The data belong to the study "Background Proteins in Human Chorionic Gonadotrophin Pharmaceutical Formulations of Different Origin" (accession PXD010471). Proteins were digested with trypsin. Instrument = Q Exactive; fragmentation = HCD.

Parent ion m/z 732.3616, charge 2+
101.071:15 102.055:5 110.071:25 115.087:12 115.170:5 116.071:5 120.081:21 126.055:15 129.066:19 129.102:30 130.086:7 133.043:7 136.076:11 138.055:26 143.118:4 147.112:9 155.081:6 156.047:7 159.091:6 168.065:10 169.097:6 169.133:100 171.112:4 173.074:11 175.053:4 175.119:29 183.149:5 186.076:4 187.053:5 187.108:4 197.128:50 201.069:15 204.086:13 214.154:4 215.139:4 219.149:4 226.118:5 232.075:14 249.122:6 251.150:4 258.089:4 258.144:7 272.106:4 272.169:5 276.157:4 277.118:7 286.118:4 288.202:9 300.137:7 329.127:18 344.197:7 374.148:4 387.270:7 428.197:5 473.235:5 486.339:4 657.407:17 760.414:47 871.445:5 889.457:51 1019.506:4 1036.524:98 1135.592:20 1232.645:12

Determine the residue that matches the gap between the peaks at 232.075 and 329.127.
Observed 97.052, residue mass 97.053, matched to proline (P).

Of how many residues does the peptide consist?
Number of residues: 14.

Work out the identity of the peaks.
y(1) +R (175.119); y(2) +L (288.202); y(3) +V (387.270); y(4) +V (486.339); y(6) +GN (657.407); y(7) +C (760.414); y(8) +E (889.457); y(9) +F (1036.524); y(10) +V (1135.592); y(11) +P (1232.645); b(2) +GA (129.066); b(3) +C (232.075); b(4) +P (329.127); b(5) +V (428.197); y(8)-H2O (871.445); y(9)-NH3 (1019.506); a(2) (101.071); internal-PV-CO (169.133); internal-CP-CO (173.074); internal-AC (175.053); internal-PV (197.128); internal-CP (201.069); internal-FE-CO (249.122); internal-ACP (272.106); internal-FE (277.118); internal-CPV (300.137); internal-PVF (344.197); internal-CGNV (374.148); imm(E) (102.055); imm(F) (120.081)

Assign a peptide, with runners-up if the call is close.
GACPVFECGNVVLR
Match confidence: 0.99
Other contenders: none